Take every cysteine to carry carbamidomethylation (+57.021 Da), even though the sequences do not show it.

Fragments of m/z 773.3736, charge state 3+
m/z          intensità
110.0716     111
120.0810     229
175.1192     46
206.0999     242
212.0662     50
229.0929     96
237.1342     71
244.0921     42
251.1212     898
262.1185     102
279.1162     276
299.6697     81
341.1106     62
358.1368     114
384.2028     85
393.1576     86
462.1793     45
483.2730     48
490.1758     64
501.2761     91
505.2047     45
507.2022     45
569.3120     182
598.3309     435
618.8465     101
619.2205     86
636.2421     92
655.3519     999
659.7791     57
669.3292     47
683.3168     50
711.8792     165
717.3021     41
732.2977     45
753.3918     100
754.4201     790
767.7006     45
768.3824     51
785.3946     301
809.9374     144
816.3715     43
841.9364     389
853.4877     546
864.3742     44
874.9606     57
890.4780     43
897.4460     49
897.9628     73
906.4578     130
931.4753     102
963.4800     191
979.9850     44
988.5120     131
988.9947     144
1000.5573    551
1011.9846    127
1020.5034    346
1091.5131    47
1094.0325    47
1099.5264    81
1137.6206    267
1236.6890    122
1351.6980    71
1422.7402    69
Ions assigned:
175.1192	y1
501.2761	y5
598.3309	y6
299.6697	y6++
655.3519	y7
754.4201	y8
853.4877	y9
1000.5573	y10
1137.6206	y11
569.3120	y11++
1236.6890	y12
618.8465	y12++
1351.6980	y13
1422.7402	y14
711.8792	y14++
785.3946	y15++
841.9364	y16++
906.4578	y17++
963.4800	y18++
1020.5034	y19++
1094.0325	y20++
279.1162	b2
393.1576	b3
507.2022	b4
636.2421	b5
659.7791	b11++
483.2730	y5-H2O
753.3918	y15-CH4SO++
809.9374	y16-CH4SO++
897.4460	y17-H2O++
931.4753	y18-CH4SO++
1011.9846	y19-NH3++
490.1758	b4-NH3
619.2205	b5-NH3
732.2977	b6-NH3
251.1212	a2
767.7006	precursor-NH3+++
229.0929	int NN
237.1342	int VH
244.0921	int NE
262.1185	int FN
358.1368	int NNE
384.2028	int VHF
505.2047	int FNNE
110.0716	H immonium
120.0810	F immonium
Candidate: MFNNELM[Oxidation]ADVHFVVGPPGATR - almost certain
Mods: oxidation on M7
Calculated mass: 2317.0984 Da
Precursor mass error: +0.3 ppm
Cleavages seen: 17 of 20
Protein match: BTB/POZ domain-containing protein 6 (BTBD6, Q96KE9)
Protein positions: 129-149
Protein's organism: Homo sapiens
Measured neutral mass: 2317.099 Da

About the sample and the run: The biological source of the sample is Homo sapiens. Fragmentation = HCD.